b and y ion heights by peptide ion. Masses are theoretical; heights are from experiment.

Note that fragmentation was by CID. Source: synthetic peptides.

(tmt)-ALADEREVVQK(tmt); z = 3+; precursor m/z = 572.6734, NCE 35
301.207	1	b1+
376.276	2	y1+
414.291	1	b2+
443.253	1	b6++
485.328	2	b3+
494.311	7	y6++
504.334	3	y2+
558.832	100	y7++
600.355	49	b4+
603.403	2	y3+
702.471	1	y4+
708.406	2	y10++
729.398	2	b5+
831.514	2	y5+

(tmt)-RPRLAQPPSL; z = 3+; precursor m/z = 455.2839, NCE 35
132.102	1	y1+
316.187	8	y3+
320.216	1	b3++
376.758	5	b4++
386.271	3	b1+
412.277	95	b5++
413.239	43	y4+
441.264	3	y8++
476.306	100	b6++
524.833	21	b7++
573.359	1	b8++
616.875	78	b9++

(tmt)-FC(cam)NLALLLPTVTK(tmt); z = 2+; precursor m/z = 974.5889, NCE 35
376.276	7	y1+
377.239	3	b1+
477.323	14	y2+
537.269	3	b2+
576.392	6	y3+
651.312	10	b3+
677.440	2	y4+
764.396	19	b4+
774.492	100	y5+
835.433	30	b5+
887.576	39	y6+
948.517	35	b6+
1000.660	21	y7+
1061.602	51	b7+
1113.745	16	y8+
1174.686	61	b8+
1184.782	16	y9+
1297.866	3	y10+
1372.786	2	b10+
1411.909	3	y11+
1471.854	2	b11+
1571.939	3	y12+
1572.902	6	b12+

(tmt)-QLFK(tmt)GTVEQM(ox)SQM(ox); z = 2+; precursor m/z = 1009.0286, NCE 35
358.229	5	b1+
381.144	2	y3+
471.313	7	b2+
528.179	4	y4+
616.892	3	b7++
618.381	7	b3+
656.238	6	y5+
681.413	7	b8++
745.443	13	b9++
785.280	4	y6+
818.960	25	b10++
830.418	4	y12++
862.476	18	b11++
884.349	5	y7+
926.506	100	b12++
975.639	25	b4+
985.396	3	y8+
1032.661	6	b5+
1042.418	6	y9+
1133.708	7	b6+
1232.777	22	b7+
1361.819	26	b8+
1399.676	4	y10+
1489.878	13	b9+
1546.744	5	y11+
1636.913	4	b10+
1659.828	5	y12+
1723.945	5	b11+

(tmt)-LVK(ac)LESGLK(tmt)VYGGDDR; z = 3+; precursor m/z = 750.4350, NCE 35
290.146	16	y2+
343.254	4	b1+
442.323	3	b2+
519.216	2	y5+
569.806	2	y8++
612.428	7	b3+
654.859	2	y10++
682.279	3	y6+
698.375	15	y11++
725.512	5	b4+
734.979	13	b9++
762.896	2	y12++
781.348	2	y7+
784.513	12	b10++
819.438	4	y13++
854.555	8	b5+
866.045	8	b11++
894.555	4	b12++
904.491	7	y14++
923.066	1	b13++
941.587	2	b6+
954.025	11	y15++
980.580	100	b14++
998.608	1	b7+
1038.093	31	b15++
1111.692	1	b8+

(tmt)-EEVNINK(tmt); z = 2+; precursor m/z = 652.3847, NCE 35
359.213	46	b1+
376.276	38	y1+
473.282	16	y6++
488.255	100	b2+
490.319	80	y2+
587.324	49	b3+
603.403	37	y3+
701.367	67	b4+
717.446	86	y4+
814.451	53	b5+
816.514	76	y5+
928.494	34	b6+
945.557	52	y6+

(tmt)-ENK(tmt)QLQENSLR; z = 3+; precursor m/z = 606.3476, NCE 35
175.119	2	y1+
288.203	2	y2+
359.213	7	b1+
375.235	2	y3+
415.760	7	b3++
473.256	4	b2+
479.790	18	b4++
489.278	19	y4+
494.265	1	y8++
536.332	16	b5++
618.321	6	y5+
664.882	25	b7++
672.893	5	y9++
721.904	15	b8++
729.915	23	y10++
746.379	6	y6+
765.420	30	b9++
821.962	22	b10++
830.514	100	b3+
859.463	6	y7+
987.522	2	y8+

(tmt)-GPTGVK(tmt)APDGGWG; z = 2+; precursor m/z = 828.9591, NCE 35
485.292	2	b3+
499.824	4	b6++
535.342	5	b7++
542.314	1	b4+
558.306	1	y9++
583.869	2	b8++
588.241	5	y6+
641.382	100	b5+
659.278	2	y7+
669.893	3	b10++
698.403	3	b11++
791.443	6	b12++
998.640	4	b6+
1016.536	2	y8+
1069.677	5	b7+

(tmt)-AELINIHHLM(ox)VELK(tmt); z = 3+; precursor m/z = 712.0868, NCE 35
301.207	3	b1+
376.276	23	y1+
430.250	10	b2+
489.360	32	y2+
510.806	42	b7++
543.334	10	b3+
557.828	65	y7++
579.335	100	b8++
618.402	35	y3+
626.358	19	y8++
635.877	77	b9++
656.418	23	b4+
682.900	6	y9++
717.471	23	y4+
739.921	6	y10++
758.929	19	b11++
770.461	32	b5+
796.463	3	y11++
823.450	26	b12++
853.005	6	y12++
864.506	29	y5+
879.992	10	b13++
883.545	55	b6+
917.527	6	y13++
977.590	32	y6+
1020.604	55	b7+
1114.649	6	y7+

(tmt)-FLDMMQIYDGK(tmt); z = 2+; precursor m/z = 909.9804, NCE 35
376.276	5	y1+
377.239	17	b1+
433.297	96	y2+
490.323	14	b2+
548.324	11	y3+
605.350	100	b3+
711.387	35	y4+
736.390	25	b4+
824.472	23	y5+
867.431	25	b5+
952.530	12	y6+
995.489	45	b6+
1083.571	20	y7+
1108.573	34	b7+
1214.611	70	y8+
1271.637	11	b8+
1329.638	18	y9+
1386.663	77	b9+
1442.722	13	y10+
1443.685	9	b10+

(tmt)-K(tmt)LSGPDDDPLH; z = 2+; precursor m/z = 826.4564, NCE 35
269.161	2	y2+
366.214	18	y3+
481.241	9	y4+
528.826	11	b6++
586.340	26	b7++
587.428	7	b1+
596.267	8	y5+
643.853	100	b8++
692.380	18	b9++
700.512	5	b2+
748.922	65	b10++
787.544	6	b3+
808.347	5	y7+
844.566	3	b4+
865.369	3	y8+
952.401	3	y9+
1056.645	23	b6+
1065.485	2	y10+
1171.672	27	b7+
1286.699	56	b8+
1383.752	1	b9+
1496.836	13	b10+

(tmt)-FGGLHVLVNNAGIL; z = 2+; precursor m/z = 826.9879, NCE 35
477.292	6	b7++
526.826	5	b8++
583.848	5	b9++
601.330	2	y6+
604.366	4	b4+
640.869	19	b10++
676.388	21	b11++
700.399	1	y7+
704.899	100	b12++
741.424	9	b5+
761.441	69	b13++
813.483	2	y8+
840.493	13	b6+
953.577	11	b7+
1049.610	1	y10+
1052.645	19	b8+
1166.688	4	b9+

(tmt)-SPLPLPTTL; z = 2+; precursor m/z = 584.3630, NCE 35
233.150	3	y2+
317.202	1	b1+
414.255	1	b2+
431.250	81	y4+
527.339	27	b3+
641.387	22	y6+
737.476	100	b5+
851.524	2	y8+
935.576	6	b7+

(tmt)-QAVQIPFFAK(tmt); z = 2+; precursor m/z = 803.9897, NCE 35
358.229	11	b1+
376.276	14	y1+
429.266	13	b2+
447.313	7	y2+
528.334	17	b3+
594.381	7	y3+
656.393	43	b4+
741.450	9	y4+
769.477	60	b5+
838.502	100	y5+
951.586	16	y6+
1013.598	4	b7+
1079.645	16	y7+
1160.667	5	b8+
1178.714	10	y8+
1231.704	9	b9+
1249.751	15	y9+